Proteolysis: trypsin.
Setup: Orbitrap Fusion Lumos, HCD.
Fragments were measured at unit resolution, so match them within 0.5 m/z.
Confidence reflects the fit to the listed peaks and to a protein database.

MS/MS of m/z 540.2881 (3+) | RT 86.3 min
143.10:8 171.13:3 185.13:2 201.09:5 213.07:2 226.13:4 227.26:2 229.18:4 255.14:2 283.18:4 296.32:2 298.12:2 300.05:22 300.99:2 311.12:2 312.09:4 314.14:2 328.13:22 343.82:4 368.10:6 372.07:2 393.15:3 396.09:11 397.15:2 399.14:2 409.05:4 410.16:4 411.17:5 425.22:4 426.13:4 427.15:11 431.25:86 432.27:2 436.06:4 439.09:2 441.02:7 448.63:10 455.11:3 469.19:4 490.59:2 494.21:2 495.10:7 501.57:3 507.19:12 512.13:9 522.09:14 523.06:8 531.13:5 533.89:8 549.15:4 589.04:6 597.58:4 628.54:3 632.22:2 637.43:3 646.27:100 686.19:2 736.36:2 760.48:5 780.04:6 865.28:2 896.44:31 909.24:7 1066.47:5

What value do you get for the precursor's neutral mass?
Evaluating 3 × (m/z − 1.00728) gives 1617.842 Da.

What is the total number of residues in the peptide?
Peptide length = 13 residues.

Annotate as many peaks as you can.
436.06 y3, 549.15 y4, 686.19 y5, 896.44 y7, 448.63 y7^2, 1066.47 y9, 533.89 y9^2, 646.27 y11^2, 431.25 y11^3, 760.48 y12^2, 507.19 y12^3, 328.13 b2, 425.22 b3, 300.05 a2

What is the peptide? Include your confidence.
VC(nem)PQGIPLHLFNR (99%)

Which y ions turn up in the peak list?
y3, y4, y5, y7, y9, y11 and y12.

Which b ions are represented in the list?
b2 and b3.